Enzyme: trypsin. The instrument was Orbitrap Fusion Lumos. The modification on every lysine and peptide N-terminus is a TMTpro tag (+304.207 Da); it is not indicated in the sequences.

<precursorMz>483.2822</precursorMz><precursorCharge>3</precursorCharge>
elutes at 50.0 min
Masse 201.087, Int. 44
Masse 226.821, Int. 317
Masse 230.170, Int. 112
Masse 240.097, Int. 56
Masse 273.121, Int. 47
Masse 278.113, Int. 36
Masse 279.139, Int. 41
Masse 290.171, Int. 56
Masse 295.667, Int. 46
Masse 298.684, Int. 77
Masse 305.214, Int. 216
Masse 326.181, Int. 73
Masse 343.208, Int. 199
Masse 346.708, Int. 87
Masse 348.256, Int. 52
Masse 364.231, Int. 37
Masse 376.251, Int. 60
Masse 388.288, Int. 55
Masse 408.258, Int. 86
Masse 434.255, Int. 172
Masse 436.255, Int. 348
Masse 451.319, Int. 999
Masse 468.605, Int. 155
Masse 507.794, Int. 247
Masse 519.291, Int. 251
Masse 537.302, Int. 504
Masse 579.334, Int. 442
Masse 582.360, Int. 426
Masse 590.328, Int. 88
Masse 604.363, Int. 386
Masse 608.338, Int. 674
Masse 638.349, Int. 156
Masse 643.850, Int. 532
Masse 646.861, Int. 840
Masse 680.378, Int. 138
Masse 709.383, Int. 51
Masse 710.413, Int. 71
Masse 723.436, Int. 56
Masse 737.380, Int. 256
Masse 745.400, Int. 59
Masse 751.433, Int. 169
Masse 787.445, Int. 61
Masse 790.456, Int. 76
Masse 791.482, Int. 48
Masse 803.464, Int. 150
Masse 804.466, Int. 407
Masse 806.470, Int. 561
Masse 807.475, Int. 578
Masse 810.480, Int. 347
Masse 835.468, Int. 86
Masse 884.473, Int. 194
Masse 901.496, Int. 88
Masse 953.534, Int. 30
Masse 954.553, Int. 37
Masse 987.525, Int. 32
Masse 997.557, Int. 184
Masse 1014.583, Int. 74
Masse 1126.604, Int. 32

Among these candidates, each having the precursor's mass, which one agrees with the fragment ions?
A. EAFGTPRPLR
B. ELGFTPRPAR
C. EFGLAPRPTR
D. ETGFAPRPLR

ELGFTPRPAR, option B.

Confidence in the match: 99%
Assignments: 579.334 y(5)-NH3, 604.363 b(3), 507.794 y(9)²⁺, 305.214 cleaved tag, 343.208 y(3), 884.473 y(8)-NH3, 997.557 y(9)-NH3, 434.255 b(1), 751.433 b(4), 680.378 y(6)-NH3, 901.496 y(8), 298.684 y(5)²⁺, 1014.583 y(9), 326.181 y(3)-NH3, 723.436 a(4), 290.171 y(5)-NH3²⁺